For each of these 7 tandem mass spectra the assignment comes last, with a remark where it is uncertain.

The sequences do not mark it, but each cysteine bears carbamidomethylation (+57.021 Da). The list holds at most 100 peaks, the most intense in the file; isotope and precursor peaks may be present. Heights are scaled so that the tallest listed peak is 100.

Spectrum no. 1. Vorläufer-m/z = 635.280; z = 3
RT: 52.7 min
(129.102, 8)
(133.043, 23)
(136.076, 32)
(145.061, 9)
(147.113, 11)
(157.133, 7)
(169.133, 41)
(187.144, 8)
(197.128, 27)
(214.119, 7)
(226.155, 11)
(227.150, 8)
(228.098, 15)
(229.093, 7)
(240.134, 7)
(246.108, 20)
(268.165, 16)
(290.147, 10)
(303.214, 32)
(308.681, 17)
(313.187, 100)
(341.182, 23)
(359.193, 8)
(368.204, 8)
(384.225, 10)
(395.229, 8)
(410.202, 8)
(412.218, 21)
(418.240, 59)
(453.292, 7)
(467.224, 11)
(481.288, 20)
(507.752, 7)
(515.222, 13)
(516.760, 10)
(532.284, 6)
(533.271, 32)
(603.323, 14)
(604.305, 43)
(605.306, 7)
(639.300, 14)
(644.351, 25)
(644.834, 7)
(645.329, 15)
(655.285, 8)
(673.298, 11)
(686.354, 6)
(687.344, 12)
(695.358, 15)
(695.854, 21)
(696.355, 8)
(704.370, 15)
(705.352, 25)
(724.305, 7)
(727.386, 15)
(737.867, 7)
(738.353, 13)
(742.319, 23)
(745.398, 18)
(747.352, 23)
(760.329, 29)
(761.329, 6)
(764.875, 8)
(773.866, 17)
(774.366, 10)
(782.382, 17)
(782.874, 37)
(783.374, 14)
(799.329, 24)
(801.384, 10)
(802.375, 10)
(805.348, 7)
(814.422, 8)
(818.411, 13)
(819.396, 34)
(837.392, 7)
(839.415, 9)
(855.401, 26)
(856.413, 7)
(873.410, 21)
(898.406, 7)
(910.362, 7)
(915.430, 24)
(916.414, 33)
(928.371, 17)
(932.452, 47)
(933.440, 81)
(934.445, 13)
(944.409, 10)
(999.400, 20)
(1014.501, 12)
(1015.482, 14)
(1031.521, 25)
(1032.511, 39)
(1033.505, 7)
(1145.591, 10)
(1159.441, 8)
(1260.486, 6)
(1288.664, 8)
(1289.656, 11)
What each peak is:
136.076  imm Y
644.351  b5
799.329  y6
133.043  imm C(cam)
999.400  y8
481.288  b4
745.398  b6
928.371  y7
727.386  b6-H2O
639.300  y5
147.113  y1
395.229  y3
129.102  y1-H2O
1159.441  y9
368.204  b3
453.292  a4
910.362  y7-H2O
1260.486  y10
Candidates:
- PRNLYTCAECEDTFK [high, 90%]
Modifications: only the fixed ones

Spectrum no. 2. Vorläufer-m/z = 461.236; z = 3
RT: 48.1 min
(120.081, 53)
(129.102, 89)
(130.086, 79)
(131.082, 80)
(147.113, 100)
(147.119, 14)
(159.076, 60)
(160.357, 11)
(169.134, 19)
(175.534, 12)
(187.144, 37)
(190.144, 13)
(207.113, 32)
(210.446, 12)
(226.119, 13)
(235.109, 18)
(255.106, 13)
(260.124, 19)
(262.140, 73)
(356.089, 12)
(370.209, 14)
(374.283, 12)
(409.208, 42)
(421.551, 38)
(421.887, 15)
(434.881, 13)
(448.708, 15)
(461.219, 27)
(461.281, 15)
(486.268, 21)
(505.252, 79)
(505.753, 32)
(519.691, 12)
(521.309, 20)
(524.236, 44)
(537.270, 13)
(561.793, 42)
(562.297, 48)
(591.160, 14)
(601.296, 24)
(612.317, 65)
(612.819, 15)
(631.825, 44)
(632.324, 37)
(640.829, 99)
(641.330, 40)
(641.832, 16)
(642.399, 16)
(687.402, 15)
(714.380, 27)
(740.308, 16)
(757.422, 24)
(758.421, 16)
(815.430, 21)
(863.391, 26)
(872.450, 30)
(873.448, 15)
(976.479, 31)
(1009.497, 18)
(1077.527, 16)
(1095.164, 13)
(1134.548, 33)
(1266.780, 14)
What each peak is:
147.113  y1
640.829  y11 2+
129.102  y1-H2O
131.082  a2
130.086  y1-NH3
505.252  y8 2+
262.140  y2
612.317  y10 2+
159.076  b2
120.081  imm F
562.297  y9 2+ isotope
524.236  y4
631.825  y11-H2O 2+
561.793  y9 2+
409.208  y3
641.330  y11 2+ isotope
632.324  y11-H2O 2+ isotope
505.753  y8 2+ isotope
486.268  internal IRTN(deam)
260.124  b3
1009.497  y8
641.832  y11 2+ 2nd isotope
642.399  b6
740.308  y6
612.819  y10 2+ isotope
448.708  y7 2+
Candidates:
- TGTIIRTN(deam)DFDK [very high, 98%]
Modifications: deamidation on N8

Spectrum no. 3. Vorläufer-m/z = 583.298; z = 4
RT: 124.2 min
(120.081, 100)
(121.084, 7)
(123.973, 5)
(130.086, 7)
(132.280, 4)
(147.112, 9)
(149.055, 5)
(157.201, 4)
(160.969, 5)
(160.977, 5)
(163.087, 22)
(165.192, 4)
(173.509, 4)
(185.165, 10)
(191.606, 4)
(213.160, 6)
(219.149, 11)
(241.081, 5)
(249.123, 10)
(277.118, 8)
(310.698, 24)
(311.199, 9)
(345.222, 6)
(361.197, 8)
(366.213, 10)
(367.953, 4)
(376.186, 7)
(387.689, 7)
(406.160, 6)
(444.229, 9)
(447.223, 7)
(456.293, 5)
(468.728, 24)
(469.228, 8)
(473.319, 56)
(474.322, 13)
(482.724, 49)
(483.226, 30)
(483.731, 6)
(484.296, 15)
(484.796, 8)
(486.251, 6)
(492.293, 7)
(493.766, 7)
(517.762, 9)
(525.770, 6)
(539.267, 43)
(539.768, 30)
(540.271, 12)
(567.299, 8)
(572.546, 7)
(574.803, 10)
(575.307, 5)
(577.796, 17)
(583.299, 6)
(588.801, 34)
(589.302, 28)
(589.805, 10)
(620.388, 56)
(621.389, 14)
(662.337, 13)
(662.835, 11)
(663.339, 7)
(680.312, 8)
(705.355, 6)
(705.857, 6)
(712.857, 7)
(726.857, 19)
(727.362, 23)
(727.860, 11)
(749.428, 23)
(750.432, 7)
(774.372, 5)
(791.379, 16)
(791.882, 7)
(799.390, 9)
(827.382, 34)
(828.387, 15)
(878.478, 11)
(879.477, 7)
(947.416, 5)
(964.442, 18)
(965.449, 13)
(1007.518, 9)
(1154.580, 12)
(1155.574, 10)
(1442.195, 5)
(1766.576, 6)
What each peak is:
120.081  imm F
620.388  y5
473.319  y4
482.724  b7 2+
539.267  b8 2+
588.801  b9 2+
827.382  b6
483.226  b7 2+ isotope
539.768  b8 2+ isotope
589.302  b9 2+ isotope
310.698  y5 2+
727.362  b11 2+ isotope
749.428  y6
163.087  a1
726.857  b11 2+
964.442  b7
577.796  y9 2+
791.379  b12 2+
828.387  b6 isotope
621.389  y5 isotope
474.322  y4 isotope
662.337  b10 2+
965.449  b7 isotope
540.271  b8 2+ 2nd isotope
1154.580  y9
662.835  b10 2+ isotope
727.860  b11 2+ 2nd isotope
878.478  y7
185.165  internal LV-CO
366.213  y6-H2O 2+
249.123  internal FE-CO
589.805  b9 2+ 2nd isotope
1155.574  y9 isotope
311.199  y5 2+ isotope
799.390  a6
1007.518  y8
147.112  y1
361.197  internal FGR
680.312  b5
277.118  internal FE
121.084  imm F isotope
750.432  y6 isotope
130.086  y1-NH3
879.477  y7 isotope
663.339  b10 2+ 2nd isotope
376.186  internal VFE
791.882  b12 2+ isotope
483.731  b7 2+ 2nd isotope
213.160  internal LV
406.160  internal FEE
583.299  p 4+
947.416  b7-NH3
456.293  y4-NH3
Candidates:
- (carb)-FDARFFHLVFEEEFGRIK [high, 85%]
Modifications: carbamylation on the N-terminus

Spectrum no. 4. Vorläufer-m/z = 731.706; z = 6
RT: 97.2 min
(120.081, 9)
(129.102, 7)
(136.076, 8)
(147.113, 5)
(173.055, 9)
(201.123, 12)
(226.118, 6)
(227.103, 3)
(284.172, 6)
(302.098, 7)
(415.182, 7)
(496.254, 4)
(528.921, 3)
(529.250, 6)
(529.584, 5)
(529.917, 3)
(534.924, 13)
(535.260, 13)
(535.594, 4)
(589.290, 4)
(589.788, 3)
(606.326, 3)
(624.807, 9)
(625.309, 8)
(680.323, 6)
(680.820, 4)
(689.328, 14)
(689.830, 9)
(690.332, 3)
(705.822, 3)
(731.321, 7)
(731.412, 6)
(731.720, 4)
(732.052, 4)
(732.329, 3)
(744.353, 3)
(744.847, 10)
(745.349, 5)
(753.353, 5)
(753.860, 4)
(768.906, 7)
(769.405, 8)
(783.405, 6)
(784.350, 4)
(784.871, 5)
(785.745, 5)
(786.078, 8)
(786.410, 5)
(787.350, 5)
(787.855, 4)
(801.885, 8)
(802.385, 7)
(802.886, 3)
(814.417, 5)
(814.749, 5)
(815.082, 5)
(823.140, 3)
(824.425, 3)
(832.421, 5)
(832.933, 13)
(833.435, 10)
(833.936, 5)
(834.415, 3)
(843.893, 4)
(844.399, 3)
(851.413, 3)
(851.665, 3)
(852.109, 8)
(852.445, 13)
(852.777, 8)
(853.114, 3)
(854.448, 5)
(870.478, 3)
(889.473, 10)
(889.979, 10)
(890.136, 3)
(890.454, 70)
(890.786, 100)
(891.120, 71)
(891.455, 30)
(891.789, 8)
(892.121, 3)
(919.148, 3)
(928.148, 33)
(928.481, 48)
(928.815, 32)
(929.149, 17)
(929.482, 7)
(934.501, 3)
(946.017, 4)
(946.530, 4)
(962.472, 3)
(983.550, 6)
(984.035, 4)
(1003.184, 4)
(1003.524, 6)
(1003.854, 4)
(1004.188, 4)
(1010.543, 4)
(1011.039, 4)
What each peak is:
890.786  b24 3+ isotope
891.120  b24 3+ 2nd isotope
890.454  b24 3+
928.481  b25 3+ isotope
928.148  b25 3+
928.815  b25 3+ 2nd isotope
891.455  b24 3+ 3rd isotope
929.149  b25 3+ 3rd isotope
689.328  y13 2+
852.445  b23 3+ isotope
535.260  y15 3+ isotope
534.924  y15 3+
201.123  a2
744.847  y14-NH3 2+
624.807  y12 2+
689.830  y13 2+ isotope
173.055  internal GD
120.081  imm F
801.885  y15 2+
852.109  b23 3+
786.078  b21 3+ isotope
625.309  y12 2+ isotope
852.777  b23 3+ 2nd isotope
136.076  imm Y
129.102  y1-H2O
802.385  y15 2+ isotope
783.405  y7
284.172  y2
680.323  y13-H2O 2+
1003.524  b27 3+ isotope
226.118  internal PQ
745.349  y14-NH3 2+ isotope
785.745  b21 3+
854.448  y8
147.113  y1
753.353  y14 2+
786.410  b21 3+ 2nd isotope
1003.854  b27 3+ 2nd isotope
589.290  y11 2+
496.254  y9 2+
1003.184  b27 3+
753.860  y14 2+ isotope
1004.188  b27 3+ 3rd isotope
680.820  y13-H2O 2+ isotope
535.594  y15 3+ 2nd isotope
690.332  y13 2+ 2nd isotope
802.886  y15 2+ 2nd isotope
853.114  b23 3+ 3rd isotope
744.353  y14-H2O 2+
589.788  y11 2+ isotope
870.478  b7
Candidates:
- DIPRIFQLLYAGEGEARRPGDQADLPQEAADHAGNTVQHK picked at isotope +1 [high, 90%]
Modifications: none

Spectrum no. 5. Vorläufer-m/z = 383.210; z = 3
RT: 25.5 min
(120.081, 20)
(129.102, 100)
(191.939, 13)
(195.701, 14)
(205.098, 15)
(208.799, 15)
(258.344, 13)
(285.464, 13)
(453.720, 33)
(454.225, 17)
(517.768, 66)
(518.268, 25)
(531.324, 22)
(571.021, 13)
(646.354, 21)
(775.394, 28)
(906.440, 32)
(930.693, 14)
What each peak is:
129.102  y1-H2O
517.768  y8 2+
453.720  y7 2+
906.440  y7
775.394  y6
518.268  y8 2+ isotope
531.324  y4
646.354  y5
454.225  y7 2+ isotope
Candidates:
- IKMEN(deam)ERVK [very high, 99%]
Modifications: deamidation on N5

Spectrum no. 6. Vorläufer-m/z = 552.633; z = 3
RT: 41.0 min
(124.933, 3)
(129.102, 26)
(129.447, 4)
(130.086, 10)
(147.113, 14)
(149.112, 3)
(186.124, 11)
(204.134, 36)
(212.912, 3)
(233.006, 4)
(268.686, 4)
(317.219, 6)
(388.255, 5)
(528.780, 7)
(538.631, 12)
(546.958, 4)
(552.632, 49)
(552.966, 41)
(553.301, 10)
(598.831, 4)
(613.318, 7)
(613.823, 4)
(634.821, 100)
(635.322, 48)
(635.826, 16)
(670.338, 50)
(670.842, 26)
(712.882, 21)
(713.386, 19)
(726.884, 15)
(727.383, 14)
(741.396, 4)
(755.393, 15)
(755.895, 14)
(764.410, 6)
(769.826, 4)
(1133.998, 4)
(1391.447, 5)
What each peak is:
634.821  b11 2+
670.338  b12 2+
552.632  p 3+
635.322  b11 2+ isotope
552.966  p 3+ isotope
204.134  y2
670.842  b12 2+ isotope
129.102  y1-H2O
635.826  b11 2+ 2nd isotope
726.884  b13 2+
755.393  b14 2+
147.113  y1
727.383  b13 2+ isotope
755.895  b14 2+ isotope
186.124  y2-H2O
553.301  p 3+ 2nd isotope
130.086  y1-NH3
528.780  b9 2+
317.219  y3
388.255  y4
546.958  p-NH3 3+
Candidates:
- (carb)-EQITRRSAAPDAIGK [very low, 30%]

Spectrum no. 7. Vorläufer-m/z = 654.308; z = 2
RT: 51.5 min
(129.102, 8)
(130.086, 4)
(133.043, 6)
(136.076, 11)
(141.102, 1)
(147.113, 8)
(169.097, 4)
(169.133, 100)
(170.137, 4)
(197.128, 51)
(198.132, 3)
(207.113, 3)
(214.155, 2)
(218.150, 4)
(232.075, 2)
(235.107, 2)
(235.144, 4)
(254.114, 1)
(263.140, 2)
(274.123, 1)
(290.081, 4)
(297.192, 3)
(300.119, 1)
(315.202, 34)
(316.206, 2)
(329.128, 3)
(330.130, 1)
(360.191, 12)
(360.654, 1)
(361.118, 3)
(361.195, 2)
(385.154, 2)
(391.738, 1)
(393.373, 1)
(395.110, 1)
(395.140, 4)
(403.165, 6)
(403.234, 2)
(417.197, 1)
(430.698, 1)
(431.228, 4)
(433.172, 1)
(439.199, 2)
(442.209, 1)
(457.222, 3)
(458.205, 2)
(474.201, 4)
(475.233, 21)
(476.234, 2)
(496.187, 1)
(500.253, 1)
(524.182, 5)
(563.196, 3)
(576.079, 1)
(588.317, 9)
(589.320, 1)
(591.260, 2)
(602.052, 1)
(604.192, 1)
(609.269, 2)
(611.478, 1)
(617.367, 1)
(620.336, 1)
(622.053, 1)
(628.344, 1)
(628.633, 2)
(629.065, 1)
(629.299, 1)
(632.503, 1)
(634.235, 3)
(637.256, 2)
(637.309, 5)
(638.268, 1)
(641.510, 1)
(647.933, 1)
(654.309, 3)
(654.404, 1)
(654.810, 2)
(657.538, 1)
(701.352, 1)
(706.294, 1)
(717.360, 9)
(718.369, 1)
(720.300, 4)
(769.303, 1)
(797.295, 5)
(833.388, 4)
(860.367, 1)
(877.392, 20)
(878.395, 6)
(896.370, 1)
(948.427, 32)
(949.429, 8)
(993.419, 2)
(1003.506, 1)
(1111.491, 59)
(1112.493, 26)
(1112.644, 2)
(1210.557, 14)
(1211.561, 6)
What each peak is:
169.133  a2
1111.491  y9
197.128  b2
315.202  y3
948.427  y8
1112.493  y9 isotope
475.233  y4
877.392  y7
1210.557  y10
360.191  b3
136.076  imm Y
588.317  y5
717.360  y6
147.113  y1
949.429  y8 isotope
129.102  y1-H2O
403.165  internal CEL
133.043  imm C(cam)
878.395  y7 isotope
1211.561  y10 isotope
524.182  internal YACE
431.228  b4
290.081  internal CE
218.150  y2
169.097  internal PA
235.144  internal VY-CO
170.137  a2 isotope
474.201  internal ACEL
130.086  y1-NH3
720.300  b6
395.140  internal YAC
833.388  b7
457.222  y4-H2O
198.132  b2 isotope
563.196  internal CELC
654.309  p 2+
329.128  internal CPA
297.192  y3-H2O
361.118  internal ACE
207.113  internal YA-CO
232.075  internal AC
316.206  y3 isotope
439.199  y7 2+
993.419  b8
385.154  internal CEL-H2O
591.260  b5
235.107  internal YA
458.205  y4-NH3
403.234  a4
361.195  b3 isotope
654.810  p 2+ isotope
476.234  y4 isotope
263.140  internal VY
718.369  y6 isotope
589.320  y5 isotope
860.367  y7-NH3
274.123  internal LC
141.102  internal PA-CO
330.130  internal CPA isotope
442.209  internal LCPA
Candidates:
- PVYACELCPAK [very high, 99%]
Modifications: only the fixed ones

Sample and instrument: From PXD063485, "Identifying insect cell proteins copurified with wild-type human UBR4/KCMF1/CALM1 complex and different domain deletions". The sample was prepared from Trichoplusia ni. Conditions of this sample: strain: High Five cells; material: purified recombinant human UBR4/KCMF1/CALM1 complex with copurified insect proteins; extract: HisTrap affinity and size-exclusion purification. The protease here was trypsin. Fragmentation by HCD; spectra measured on Orbitrap Exploris 480.